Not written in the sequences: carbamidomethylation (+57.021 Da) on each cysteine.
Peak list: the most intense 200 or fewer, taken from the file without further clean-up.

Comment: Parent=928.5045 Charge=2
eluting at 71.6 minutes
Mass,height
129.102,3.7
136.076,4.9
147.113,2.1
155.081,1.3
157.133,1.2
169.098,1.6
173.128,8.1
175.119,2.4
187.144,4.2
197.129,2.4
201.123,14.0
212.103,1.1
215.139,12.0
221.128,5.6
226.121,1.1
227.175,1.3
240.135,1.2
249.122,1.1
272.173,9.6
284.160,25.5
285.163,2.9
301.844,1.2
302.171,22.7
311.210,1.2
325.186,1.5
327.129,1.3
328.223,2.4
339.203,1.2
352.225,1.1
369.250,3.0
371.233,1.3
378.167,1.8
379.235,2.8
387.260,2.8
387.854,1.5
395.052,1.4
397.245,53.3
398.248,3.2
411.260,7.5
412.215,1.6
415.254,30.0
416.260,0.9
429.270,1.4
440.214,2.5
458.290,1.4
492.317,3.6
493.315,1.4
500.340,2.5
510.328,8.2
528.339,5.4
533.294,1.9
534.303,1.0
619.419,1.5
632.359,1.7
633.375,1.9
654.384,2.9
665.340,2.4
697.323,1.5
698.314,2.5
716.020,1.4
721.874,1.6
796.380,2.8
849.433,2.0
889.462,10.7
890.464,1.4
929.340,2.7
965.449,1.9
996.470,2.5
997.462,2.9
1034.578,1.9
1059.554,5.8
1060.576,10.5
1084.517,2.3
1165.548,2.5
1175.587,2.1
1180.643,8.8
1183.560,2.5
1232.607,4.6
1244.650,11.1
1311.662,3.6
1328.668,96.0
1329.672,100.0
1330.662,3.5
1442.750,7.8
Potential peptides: {"TVTLIPGDGIGAEVAESVK": "firm"}
Calculated mass: 1854.9939 Da; Precursor error: +0.3 ppm; Bonds covered: 8 of 18; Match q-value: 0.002; Source protein: Isocitrate dehydrogenase [NAD] subunit 1, mitochondrial (SMACR_01458, A0A8S8ZN47); Protein positions: 50-68; Precursor neutral mass: 1854.994 Da; Order taken from the database: T1-V2, P6-I10, G11-E13, A15-V18
Fragment matches: 147.113 y1 | 533.294 y5 | 632.359 y6 | 889.462 y9 | 1328.668 y14 | 201.123 b2 | 302.171 b3 | 415.254 b4 | 528.339 b5 | 129.102 y1-18 | 284.160 b3-18 | 397.245 b4-18 | 510.328 b5-18 | 173.128 a2 | 387.260 a4 | 500.340 a5 | 155.081 internal PG | 187.144 internal TL-28 | 197.129 internal TL-18 | 215.139 internal TL | 227.175 internal LI | 327.129 internal PGDG | 328.223 internal TLI | 440.214 internal PGDGI | 285.163 b3-18 isotope | 398.248 b4-18 isotope | 416.260 b4 isotope | 890.464 y9 isotope | 1329.672 y14 isotope

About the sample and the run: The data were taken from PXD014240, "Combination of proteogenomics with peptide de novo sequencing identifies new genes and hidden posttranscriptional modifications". Source organism: Sordaria macrospora. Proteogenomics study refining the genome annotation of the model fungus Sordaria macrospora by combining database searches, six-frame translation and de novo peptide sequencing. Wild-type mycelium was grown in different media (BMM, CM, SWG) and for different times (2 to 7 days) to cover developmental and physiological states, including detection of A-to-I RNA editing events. Conditions of this sample: strain: R19027 (wild type); genotype: wild type; genome: PRJNA391581; material: mycelium; time: 7 days; medium: BMM liquid medium; method: trypsin digestion, pH 8. Peptides were produced with trypsin as the protease.